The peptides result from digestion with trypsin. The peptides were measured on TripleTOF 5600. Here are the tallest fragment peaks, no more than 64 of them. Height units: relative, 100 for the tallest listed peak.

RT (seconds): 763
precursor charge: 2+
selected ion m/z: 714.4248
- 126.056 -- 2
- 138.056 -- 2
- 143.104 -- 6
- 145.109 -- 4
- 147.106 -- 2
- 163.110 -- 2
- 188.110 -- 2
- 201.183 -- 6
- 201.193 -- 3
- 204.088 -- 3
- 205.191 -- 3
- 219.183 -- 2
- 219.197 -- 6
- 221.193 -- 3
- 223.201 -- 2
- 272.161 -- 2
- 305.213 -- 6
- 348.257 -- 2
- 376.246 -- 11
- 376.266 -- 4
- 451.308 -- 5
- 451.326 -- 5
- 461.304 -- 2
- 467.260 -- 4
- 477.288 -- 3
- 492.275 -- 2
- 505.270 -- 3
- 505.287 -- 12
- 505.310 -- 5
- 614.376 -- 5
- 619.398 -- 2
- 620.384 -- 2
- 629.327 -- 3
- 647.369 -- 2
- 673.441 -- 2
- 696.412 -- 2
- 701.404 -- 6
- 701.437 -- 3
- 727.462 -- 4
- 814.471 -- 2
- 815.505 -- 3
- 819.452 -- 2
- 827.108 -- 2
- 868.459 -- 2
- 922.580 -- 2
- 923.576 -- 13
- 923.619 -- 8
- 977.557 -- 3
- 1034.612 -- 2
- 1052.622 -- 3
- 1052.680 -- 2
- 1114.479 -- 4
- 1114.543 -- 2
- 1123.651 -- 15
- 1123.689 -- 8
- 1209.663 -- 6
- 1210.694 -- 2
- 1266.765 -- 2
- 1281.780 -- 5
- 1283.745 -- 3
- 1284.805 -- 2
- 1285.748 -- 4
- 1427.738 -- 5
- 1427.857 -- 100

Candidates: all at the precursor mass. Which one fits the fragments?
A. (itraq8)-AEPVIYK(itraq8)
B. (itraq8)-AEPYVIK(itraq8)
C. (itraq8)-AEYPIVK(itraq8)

Best fit: A
Matched b and y ion counts: 8 for A, 6 for B and 6 for C.

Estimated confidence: 95%
Explained peaks: a1 (348.257) | b1 (376.246) | y1 (451.308) | a2 (477.288) | b2 (505.287) | y2 (614.376) | b4 (701.404) | y3 (727.462) | y5 (923.576) | b6 (977.557) | y6-18 (1034.612) | y6 (1052.622) | prec (1427.857)